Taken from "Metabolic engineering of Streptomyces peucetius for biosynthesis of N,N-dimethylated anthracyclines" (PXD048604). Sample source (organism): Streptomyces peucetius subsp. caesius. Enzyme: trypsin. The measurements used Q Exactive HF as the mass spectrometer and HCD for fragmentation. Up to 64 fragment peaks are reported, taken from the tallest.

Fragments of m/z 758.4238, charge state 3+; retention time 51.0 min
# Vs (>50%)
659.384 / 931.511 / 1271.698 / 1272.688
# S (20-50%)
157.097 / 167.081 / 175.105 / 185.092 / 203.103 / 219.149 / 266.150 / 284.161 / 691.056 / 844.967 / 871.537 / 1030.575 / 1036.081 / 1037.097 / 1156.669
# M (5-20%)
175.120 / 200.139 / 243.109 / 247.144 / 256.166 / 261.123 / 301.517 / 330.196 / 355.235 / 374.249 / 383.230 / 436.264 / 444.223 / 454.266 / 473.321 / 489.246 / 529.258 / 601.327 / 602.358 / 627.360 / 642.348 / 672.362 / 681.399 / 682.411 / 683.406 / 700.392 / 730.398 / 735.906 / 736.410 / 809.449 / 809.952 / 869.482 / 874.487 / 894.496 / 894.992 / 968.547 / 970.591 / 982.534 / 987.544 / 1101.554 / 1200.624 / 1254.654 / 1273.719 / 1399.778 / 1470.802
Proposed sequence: TTPSVVAFAKN(deam)GEVLVGEVAKR
Estimated confidence: secure
Modified residues: deamidation on N11
Molecular formula: C101H169N27O32
Monoisotopic mass: 2272.2427 Da
Matched intensity: 61%
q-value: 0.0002
Taxon: Streptomyces peucetius
Order not shown by the fragments: S4-V5, G12-E13, L15-V16, A20-K21
Assignments:
157.097: int. VG
175.105: a2+
175.120: y1+
185.092: b2-H2O+
200.139: int. AK
203.103: b2+
266.150: int. PSV-H2O
284.161: int. PSV
330.196: y6++
374.249: y3+
383.230: int. PSVV
436.264: y8++
454.266: int. PSVVA
473.321: y4+
602.358: y5+
642.348: y6-NH3+
659.384: y6+
691.056: y20+++
700.392: y13++
735.906: y14++
736.410: y14++ iso1
809.449: y15++
809.952: y15++ iso1
844.967: y16++
871.537: y8+
894.496: y17++
894.992: y17++ iso1
970.591: y9+
987.544: y19++
1036.081: y20++
1156.669: y11+
1254.654: y12-NH3+
1271.698: y12+
1399.778: y13+
1470.802: y14+